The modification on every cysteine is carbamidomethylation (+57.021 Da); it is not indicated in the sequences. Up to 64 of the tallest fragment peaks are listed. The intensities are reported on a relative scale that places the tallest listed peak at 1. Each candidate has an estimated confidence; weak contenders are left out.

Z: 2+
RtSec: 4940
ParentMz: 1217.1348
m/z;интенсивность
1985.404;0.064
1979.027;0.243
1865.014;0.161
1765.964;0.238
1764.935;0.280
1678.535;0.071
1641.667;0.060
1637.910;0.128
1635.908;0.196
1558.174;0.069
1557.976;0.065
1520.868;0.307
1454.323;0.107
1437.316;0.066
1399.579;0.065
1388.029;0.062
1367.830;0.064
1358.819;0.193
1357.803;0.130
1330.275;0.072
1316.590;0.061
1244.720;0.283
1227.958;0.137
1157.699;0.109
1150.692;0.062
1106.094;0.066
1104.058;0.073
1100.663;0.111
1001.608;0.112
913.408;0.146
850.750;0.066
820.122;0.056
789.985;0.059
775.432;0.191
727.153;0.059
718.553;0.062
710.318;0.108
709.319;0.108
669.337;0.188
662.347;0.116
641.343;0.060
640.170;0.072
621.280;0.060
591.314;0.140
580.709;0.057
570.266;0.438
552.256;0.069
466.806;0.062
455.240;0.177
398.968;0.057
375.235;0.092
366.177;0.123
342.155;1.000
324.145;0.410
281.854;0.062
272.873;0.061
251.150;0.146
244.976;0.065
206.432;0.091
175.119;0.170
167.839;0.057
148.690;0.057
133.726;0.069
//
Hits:
* GFHLDVEDYLSGVLILASELSR 0.99
Calculated mass: 2432.2587 Da; Intensity explained: 63%; Protein match: Translin (TSN, Q15631); Organism: Homo sapiens; Residues whose order the peaks leave open: G1-H3, S18-E19, L20-S21
Fragment ions:
- y1, 175.119
- HL internal, 251.150
- b3-18, 324.145
- b3, 342.155
- HLD internal, 366.177
- y3, 375.235
- b4, 455.240
- b5-18, 552.256
- b5, 570.266
- y5, 591.314
- a6, 641.343
- y6, 662.347
- b6, 669.337
- y7, 775.432
- b8, 913.408
- y9, 1001.608
- y10, 1100.663
- y20-18^2, 1106.094
- y11, 1157.699
- y12, 1244.720
- y13, 1357.803
- y14, 1520.868
- y15, 1635.908
- y16, 1764.935
- y18, 1979.027

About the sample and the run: Sample species: Homo sapiens. Experimental condition: clinical group: histologically normal; time: fetal; material: ovary; extract: basic reversed-phase peptide fractionation; method: basic reversed-phase fractionation, LTQ Orbitrap Elite; fraction: 06. The protease here was trypsin. For these spectra the fragmentation method was HCD.